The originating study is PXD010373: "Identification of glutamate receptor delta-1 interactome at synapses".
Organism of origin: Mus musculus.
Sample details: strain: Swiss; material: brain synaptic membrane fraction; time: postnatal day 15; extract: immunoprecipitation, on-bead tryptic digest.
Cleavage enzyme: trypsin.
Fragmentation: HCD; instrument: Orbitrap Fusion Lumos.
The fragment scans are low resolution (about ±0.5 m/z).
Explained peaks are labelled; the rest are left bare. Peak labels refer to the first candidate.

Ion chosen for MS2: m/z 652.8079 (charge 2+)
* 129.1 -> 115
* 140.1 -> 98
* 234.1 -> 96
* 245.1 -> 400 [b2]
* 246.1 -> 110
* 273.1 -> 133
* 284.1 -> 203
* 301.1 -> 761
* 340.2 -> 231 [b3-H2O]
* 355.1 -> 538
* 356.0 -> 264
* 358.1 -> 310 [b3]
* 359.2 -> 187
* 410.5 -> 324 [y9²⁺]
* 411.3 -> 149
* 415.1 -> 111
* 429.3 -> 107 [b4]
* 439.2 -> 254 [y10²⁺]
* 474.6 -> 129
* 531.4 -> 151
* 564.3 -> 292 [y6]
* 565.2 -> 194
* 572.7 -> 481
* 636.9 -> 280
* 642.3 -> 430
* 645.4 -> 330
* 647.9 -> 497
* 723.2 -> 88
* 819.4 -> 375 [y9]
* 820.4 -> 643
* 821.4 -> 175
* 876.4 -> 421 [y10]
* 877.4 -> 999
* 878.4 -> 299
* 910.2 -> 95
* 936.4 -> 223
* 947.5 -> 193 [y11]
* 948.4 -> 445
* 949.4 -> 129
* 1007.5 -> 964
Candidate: EDLAGPSAGSSSAR
Certainty: highly likely
PTMs: none | Molecular formula: C51H85N17O23 | Error: +0.6 ppm | Cleavages seen: 5 of 13 | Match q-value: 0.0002 | Protein: Ras-specific guanine nucleotide-releasing factor RalGPS1 (Ralgps1, A2AR50) | Location: 300-313 | Taxon: Mus musculus | Observed mass: 1303.601 Da | Stretches of unproven order: E1-D2, P6-A8, G9-R14